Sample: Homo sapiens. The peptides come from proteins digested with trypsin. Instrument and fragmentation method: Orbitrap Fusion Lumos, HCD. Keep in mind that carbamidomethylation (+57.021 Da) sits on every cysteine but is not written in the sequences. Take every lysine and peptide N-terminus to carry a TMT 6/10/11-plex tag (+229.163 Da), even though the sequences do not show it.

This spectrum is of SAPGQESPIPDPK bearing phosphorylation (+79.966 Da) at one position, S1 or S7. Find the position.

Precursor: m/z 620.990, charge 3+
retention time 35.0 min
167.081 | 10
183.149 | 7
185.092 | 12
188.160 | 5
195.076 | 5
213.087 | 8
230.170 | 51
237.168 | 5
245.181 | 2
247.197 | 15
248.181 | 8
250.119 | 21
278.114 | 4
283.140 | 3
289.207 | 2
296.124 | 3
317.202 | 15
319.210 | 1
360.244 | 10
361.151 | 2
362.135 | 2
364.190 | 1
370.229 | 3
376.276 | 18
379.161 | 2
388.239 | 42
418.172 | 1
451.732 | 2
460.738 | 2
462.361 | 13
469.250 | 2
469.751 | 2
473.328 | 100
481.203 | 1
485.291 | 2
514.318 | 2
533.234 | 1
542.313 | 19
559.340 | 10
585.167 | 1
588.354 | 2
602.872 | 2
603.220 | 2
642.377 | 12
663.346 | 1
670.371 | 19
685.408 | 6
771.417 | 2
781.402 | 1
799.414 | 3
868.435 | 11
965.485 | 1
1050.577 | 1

The modification must be on S7, not on S1, to fit b2 at 388.239, b4 at 542.313 and b5 at 670.371. The peptide is SAPGQES[+79.9663]PIPDPK, with the modification on S7.

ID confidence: 0.99
Marked peaks: y1 = 376.276 | y2 = 473.328 | y2(2+) = 237.168 | y3 = 588.354 | y4 = 685.408 | b1 = 317.202 | b2 = 388.239 | b3 = 485.291 | b4 = 542.313 | b5 = 670.371 | b6 = 799.414 | b2-H2O = 370.229 | b6-H2O = 781.402 | b7-H3PO4 = 868.435 | b8-H3PO4 = 965.485 | a1 = 289.207 | a2 = 360.244 | a4 = 514.318 | a5 = 642.377 | a6 = 771.417 | internal PD-CO = 185.092 | internal PD = 213.087 | internal PGQ = 283.140 | tag ion = 230.170